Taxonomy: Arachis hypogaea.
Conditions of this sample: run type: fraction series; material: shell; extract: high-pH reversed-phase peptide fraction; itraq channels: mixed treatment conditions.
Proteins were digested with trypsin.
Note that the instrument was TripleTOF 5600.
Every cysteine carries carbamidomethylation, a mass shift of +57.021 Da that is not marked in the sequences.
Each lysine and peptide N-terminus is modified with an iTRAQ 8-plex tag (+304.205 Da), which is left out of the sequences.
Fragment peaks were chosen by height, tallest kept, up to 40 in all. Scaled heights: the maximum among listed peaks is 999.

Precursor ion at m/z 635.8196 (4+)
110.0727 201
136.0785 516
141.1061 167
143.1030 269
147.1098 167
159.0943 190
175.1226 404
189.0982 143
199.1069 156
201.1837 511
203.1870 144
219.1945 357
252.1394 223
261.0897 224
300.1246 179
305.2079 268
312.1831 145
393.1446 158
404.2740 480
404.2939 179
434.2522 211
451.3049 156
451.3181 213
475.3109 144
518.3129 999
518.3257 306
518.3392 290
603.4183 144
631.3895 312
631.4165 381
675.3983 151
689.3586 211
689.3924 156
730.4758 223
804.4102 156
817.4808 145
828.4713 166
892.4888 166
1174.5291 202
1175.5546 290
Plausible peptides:
  VNIVINYDMPDSADTYLHR	90%
Calculated monoisotopic mass: 2539.2684 Da | Error: -7.5 ppm | Share of listed intensity explained: 29% | Bond coverage: 7 of 18 | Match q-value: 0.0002 | Precursor neutral mass: 2539.249 Da | Order not fixed by the main ion series: I5-M9, P10-A13, D14-L17, H18-R19
Explained peaks:
y2 312.1831
y6 804.4102
y10 1174.5291
b1 404.2740
b2 518.3257
b3 631.4165
b4 730.4758
a3 603.4183
int NYD 393.1446
imm H 110.0727
imm Y 136.0785